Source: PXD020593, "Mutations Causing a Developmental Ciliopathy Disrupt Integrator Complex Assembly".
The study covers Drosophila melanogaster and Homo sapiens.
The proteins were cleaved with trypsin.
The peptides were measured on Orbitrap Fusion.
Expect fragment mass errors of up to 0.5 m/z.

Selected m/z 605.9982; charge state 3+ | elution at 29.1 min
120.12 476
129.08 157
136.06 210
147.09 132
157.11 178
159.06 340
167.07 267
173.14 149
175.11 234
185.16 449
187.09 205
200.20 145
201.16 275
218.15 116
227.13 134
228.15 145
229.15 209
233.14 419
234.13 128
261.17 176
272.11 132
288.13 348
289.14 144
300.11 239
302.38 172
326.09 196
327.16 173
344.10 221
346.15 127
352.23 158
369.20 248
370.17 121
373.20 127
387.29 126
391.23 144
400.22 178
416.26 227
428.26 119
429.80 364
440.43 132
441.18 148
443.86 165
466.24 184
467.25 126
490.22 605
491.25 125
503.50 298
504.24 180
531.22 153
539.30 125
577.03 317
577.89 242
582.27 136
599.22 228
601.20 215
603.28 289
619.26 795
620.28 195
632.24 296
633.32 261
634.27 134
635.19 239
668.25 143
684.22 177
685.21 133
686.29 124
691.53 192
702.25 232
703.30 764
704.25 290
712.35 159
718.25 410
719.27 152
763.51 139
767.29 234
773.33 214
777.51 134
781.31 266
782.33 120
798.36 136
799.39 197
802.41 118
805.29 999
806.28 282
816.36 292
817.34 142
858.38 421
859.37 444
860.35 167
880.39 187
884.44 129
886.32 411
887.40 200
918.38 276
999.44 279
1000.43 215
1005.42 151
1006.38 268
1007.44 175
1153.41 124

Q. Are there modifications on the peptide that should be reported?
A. Nope.

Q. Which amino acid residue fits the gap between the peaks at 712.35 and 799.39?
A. Gap 87.04: serine (S), residue mass 87.03.

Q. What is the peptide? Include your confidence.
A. SAIQQALSVISVEGSQAK, 0.99

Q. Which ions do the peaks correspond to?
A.
129.08	y1-18
147.09	y1
159.06	b2
218.15	y2
272.11	b3
346.15	y3
490.22	y5
491.25	y5 M+1
582.27	b6-17
599.22	b6
601.20	y6-18
619.26	y6
620.28	y6 M+1
712.35	b7
718.25	y7
719.27	y7 M+1
781.31	b8-18
799.39	b8
805.29	y8
806.28	y8 M+1
880.39	b9-18
918.38	y9